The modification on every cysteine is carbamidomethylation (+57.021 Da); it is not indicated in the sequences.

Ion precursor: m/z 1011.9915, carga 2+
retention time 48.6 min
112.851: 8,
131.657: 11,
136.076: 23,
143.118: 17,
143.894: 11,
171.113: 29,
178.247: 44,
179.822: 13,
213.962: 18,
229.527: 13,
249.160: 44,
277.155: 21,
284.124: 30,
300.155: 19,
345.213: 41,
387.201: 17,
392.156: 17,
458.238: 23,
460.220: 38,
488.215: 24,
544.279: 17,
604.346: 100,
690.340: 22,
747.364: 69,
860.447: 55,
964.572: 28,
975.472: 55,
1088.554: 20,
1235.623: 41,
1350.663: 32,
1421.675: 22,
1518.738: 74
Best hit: LYGGNPAN(+0.98)FLDIGGSSNPTK
Confidence: confident, 99%
Close rivals: n/a
Modified residues: deamidation on N8; Calculated mass: 2021.9694 Da; Mass error: -0.5 ppm; Cleavages seen: 11 of 19; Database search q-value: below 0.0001; Source protein: Succinate--CoA ligase [ADP-forming] subunit beta (sucC, A0A1P8JJ18); Protein positions: 271-290; Taxon: Prevotella intermedia; Neutral mass: 2021.968 Da; Residues the ladder does not order: L1-Y2, G3-N5, G14-N17, P18-K20
Annotation:
- 136.076: immonium Y
- 143.118: int. IG-28
- 171.113: int. IG
- 249.160: a2
- 277.155: b2
- 284.124: int. PAN(+0.98)
- 345.213: y3
- 392.156: int. YGGN
- 488.215: b5-17
- 544.279: int. PAN(+0.98)FL
- 690.340: y7
- 747.364: y8
- 860.447: y9
- 975.472: y10
- 1088.554: y11
- 1235.623: y12
- 1350.663: y13
- 1421.675: y14
- 1518.738: y15

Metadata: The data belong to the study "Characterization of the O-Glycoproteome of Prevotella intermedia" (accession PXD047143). Organism(s): Prevotella intermedia ATCC 25611 = DSM 20706. Recorded for this sample: strain: ATCC 25611. Protein digestion was performed with trypsin. Instrument = Orbitrap Fusion Lumos.